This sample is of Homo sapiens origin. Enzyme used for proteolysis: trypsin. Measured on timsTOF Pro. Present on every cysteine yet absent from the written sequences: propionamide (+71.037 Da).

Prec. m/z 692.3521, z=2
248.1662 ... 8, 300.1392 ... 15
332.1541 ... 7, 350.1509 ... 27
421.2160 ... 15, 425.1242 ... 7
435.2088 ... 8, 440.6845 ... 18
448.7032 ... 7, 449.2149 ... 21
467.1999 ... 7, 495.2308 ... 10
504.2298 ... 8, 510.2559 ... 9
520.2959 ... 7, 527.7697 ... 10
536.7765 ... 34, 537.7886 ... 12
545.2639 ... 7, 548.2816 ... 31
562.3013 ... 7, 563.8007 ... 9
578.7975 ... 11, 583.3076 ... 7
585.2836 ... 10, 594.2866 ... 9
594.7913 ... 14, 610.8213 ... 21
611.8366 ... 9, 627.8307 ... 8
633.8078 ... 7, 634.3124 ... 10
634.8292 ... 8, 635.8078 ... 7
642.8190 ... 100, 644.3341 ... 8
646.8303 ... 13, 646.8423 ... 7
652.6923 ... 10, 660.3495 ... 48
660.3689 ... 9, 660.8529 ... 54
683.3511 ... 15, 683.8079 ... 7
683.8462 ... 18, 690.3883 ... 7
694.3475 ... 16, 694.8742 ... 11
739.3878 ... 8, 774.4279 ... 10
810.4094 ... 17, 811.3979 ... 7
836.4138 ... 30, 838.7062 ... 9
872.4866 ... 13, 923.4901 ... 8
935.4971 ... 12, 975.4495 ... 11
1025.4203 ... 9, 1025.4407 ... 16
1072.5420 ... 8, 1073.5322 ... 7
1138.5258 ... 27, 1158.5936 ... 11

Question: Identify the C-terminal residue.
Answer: Lysine (K).

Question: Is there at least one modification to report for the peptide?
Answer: Yes. Modification(s): oxidation on M7.

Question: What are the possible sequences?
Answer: {"VPDHVNM(ox)SELVK": 0.99}

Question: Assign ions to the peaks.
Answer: 836.4138 (y7), 935.4971 (y8), 1072.5420 (y9), 536.7765 (y9++), 594.2866 (y10++), 642.8190 (y11++), 449.2149 (b4), 548.2816 (b5), 448.7032 (b8++), 1025.4407 (b9), 1138.5258 (b10), 527.7697 (y9-H2O++), 585.2836 (y10-H2O++), 610.8213 (y11-CH4SO++), 633.8078 (y11-H2O++), 634.3124 (y11-NH3++), 660.3495 (parent-CH4SO++), 683.3511 (parent-H2O++), 683.8462 (parent-NH3++), 594.7913 (y10++ isotope), 660.8529 (parent-CH4SO++ isotope)

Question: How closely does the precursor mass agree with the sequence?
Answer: Calc. m/z 692.3505, error +2.3 ppm.